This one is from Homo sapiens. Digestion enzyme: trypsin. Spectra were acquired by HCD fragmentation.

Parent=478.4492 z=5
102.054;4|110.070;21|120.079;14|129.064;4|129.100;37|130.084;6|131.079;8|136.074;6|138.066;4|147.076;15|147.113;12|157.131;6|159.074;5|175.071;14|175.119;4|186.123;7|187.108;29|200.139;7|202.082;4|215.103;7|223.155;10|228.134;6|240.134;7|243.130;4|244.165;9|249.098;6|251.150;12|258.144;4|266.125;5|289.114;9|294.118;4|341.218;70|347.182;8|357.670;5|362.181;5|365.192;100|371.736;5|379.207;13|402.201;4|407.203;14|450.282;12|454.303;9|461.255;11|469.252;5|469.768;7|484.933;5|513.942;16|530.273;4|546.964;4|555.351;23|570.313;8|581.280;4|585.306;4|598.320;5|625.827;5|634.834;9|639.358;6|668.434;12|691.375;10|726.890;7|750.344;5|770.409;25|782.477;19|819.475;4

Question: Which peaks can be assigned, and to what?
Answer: 147.113 y1+, 469.252 y4+, 639.358 y6+, 570.313 y10++, 634.834 y11++, 691.375 y12++, 461.255 y12+++, 726.890 y13++, 484.933 y13+++, 770.409 y14++, 513.942 y14+++, 546.964 y15+++, 585.306 y16+++, 186.123 b2+, 750.344 b7+, 130.084 y1-NH3+, 200.139 y2-H2O+, 625.827 y11-H2O++, 530.273 b5-H2O+, 240.134 int VSA-H2O, 258.144 int VSA, 365.192 int LHN, 102.054 immonium E, 110.070 immonium H, 120.079 immonium F

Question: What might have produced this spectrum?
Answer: GKFNTSDVSAIEKN(+0.98)KEGLHNAK (99%)
Apparently also in the isolation window: SSNLTLPPK, charge 2, m/z 478.77; its peaks: 175.071 b2+, 244.165 y2+, 289.114 b3+, 341.218 y3+, 402.201 b4+, 454.303 y4+, 555.351 y5+, 668.434 y6+, 782.477 y7+